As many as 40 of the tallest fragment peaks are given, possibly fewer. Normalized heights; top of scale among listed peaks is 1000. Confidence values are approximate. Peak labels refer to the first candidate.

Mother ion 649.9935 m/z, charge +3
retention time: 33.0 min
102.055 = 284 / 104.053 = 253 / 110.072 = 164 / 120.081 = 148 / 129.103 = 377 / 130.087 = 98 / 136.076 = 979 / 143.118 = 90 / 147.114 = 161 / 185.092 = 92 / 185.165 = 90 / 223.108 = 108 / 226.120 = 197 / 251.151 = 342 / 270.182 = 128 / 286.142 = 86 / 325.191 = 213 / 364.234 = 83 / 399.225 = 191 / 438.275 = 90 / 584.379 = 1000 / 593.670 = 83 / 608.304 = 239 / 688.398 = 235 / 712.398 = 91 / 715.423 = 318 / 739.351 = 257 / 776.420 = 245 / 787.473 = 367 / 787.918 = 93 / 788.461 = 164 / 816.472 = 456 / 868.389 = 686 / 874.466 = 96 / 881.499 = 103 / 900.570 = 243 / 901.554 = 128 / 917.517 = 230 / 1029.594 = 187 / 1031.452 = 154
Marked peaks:
* 147.114 = y1
* 584.379 = y5
* 715.423 = y6
* 816.472 = y7
* 917.517 = y8
* 251.151 = b2
* 364.234 = b3
* 608.304 = b5
* 739.351 = b6
* 868.389 = b7
* 1031.452 = b8
* 129.103 = y1-H2O
* 130.087 = y1-NH3
* 226.120 = PQ internal
* 325.191 = PQV internal
* 438.275 = PQVL internal
* 102.055 = imm E
* 104.053 = imm M
* 110.072 = imm H
* 136.076 = imm Y
Proposed peptide: LHLDEMEYTTMPQVLK (0.99)
PTMs: none; Theoretical neutral mass: 1946.9482 Da; Error: +5.4 ppm; Share of listed intensity explained: 69%; Cleavages seen: 10 of 15; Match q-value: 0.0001; Residues the ladder does not order: L1-H2, D4-E5, P12-L15
Likely co-fragmented peptide: LGVEIVTNAVVGK, charge 2, m/z 649.89; its peaks: b3 270.182, b4 399.225, y7 688.398, y8 787.473, y10 1029.594

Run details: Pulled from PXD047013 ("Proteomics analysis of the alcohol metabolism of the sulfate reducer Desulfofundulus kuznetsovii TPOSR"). organism=Desulfofundulus sp. TPOSR. The sample: strain: TPOSR (DSM 110707); genome: GCF_011393055.1; material: cells; treatment: lactate (20 mM) as electron donor; time: mid-exponential phase. The protease used was trypsin. Instrument: Orbitrap Exploris 480 (fragmentation by HCD).